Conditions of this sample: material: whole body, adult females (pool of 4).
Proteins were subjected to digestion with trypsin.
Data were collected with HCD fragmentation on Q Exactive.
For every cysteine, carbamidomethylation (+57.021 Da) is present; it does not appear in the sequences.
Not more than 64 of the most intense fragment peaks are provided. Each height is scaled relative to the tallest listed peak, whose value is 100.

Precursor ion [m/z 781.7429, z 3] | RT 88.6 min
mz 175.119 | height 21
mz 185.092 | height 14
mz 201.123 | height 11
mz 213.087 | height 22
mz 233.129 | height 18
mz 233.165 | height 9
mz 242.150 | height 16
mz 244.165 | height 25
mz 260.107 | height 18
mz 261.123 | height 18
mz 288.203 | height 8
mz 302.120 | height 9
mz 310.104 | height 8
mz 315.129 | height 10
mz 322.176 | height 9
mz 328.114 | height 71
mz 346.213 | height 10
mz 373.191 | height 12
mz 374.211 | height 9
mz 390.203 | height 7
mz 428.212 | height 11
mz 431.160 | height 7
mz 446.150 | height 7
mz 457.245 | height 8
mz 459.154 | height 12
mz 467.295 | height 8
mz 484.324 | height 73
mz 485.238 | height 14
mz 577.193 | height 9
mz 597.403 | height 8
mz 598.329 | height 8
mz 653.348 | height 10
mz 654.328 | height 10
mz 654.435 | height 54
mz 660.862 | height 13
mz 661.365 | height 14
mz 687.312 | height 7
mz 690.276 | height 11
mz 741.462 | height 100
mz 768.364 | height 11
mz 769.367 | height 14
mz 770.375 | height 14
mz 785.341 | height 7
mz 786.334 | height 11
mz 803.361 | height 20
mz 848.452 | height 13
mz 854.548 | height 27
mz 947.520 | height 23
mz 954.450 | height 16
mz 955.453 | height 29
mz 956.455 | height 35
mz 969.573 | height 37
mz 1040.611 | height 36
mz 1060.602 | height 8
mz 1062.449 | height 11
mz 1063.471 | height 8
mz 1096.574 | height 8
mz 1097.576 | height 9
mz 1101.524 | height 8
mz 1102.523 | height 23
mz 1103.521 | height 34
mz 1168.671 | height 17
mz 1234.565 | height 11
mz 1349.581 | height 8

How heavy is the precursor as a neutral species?
It is 2342.207 Da, since (m/z − 1.00728) × 3 gives that value.

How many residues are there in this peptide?
It contains 21 residues.

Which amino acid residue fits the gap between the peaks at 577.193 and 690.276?
The gap equals 113.083 and corresponds to leucine or isoleucine (L/I), which has a residue mass of 113.084.

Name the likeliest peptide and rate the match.
MSENDLLMQLQADISGIPVIR
Confidence: very strong
Other contenders: -

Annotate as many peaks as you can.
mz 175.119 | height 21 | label y(1)
mz 185.092 | height 14 | label none
mz 201.123 | height 11 | label internal IS
mz 213.087 | height 22 | label none
mz 233.129 | height 18 | label none
mz 233.165 | height 9 | label none
mz 242.150 | height 16 | label internal QL
mz 244.165 | height 25 | label none
mz 260.107 | height 18 | label internal MQ
mz 261.123 | height 18 | label none
mz 288.203 | height 8 | label y(2)
mz 302.120 | height 9 | label none
mz 310.104 | height 8 | label none
mz 315.129 | height 10 | label internal QAD
mz 322.176 | height 9 | label none
mz 328.114 | height 71 | label none
mz 346.213 | height 10 | label none
mz 373.191 | height 12 | label internal LMQ
mz 374.211 | height 9 | label none
mz 390.203 | height 7 | label none
mz 428.212 | height 11 | label internal LQAD
mz 431.160 | height 7 | label none
mz 446.150 | height 7 | label internal SEND
mz 457.245 | height 8 | label none
mz 459.154 | height 12 | label none
mz 467.295 | height 8 | label y(4)-17
mz 484.324 | height 73 | label y(4)
mz 485.238 | height 14 | label none
mz 577.193 | height 9 | label b(5)
mz 597.403 | height 8 | label y(5)
mz 598.329 | height 8 | label none
mz 653.348 | height 10 | label none
mz 654.328 | height 10 | label none
mz 654.435 | height 54 | label y(6)
mz 660.862 | height 13 | label none
mz 661.365 | height 14 | label none
mz 687.312 | height 7 | label none
mz 690.276 | height 11 | label b(6)
mz 741.462 | height 100 | label y(7)
mz 768.364 | height 11 | label none
mz 769.367 | height 14 | label none
mz 770.375 | height 14 | label none
mz 785.341 | height 7 | label none
mz 786.334 | height 11 | label b(7)-17
mz 803.361 | height 20 | label b(7)
mz 848.452 | height 13 | label none
mz 854.548 | height 27 | label y(8)
mz 947.520 | height 23 | label none
mz 954.450 | height 16 | label none
mz 955.453 | height 29 | label none
mz 956.455 | height 35 | label none
mz 969.573 | height 37 | label y(9)
mz 1040.611 | height 36 | label y(10)
mz 1060.602 | height 8 | label none
mz 1062.449 | height 11 | label none
mz 1063.471 | height 8 | label none
mz 1096.574 | height 8 | label none
mz 1097.576 | height 9 | label y(20)-18(2+)
mz 1101.524 | height 8 | label none
mz 1102.523 | height 23 | label none
mz 1103.521 | height 34 | label none
mz 1168.671 | height 17 | label y(11)
mz 1234.565 | height 11 | label none
mz 1349.581 | height 8 | label none
Further peaks fit a co-eluting peptide: DPDMFWDFMSLR [z=2] - b(2) 213.087, b(3) 328.114, b(4) 459.154, y(5) 653.348, y(7) 954.450, y(8) 1101.524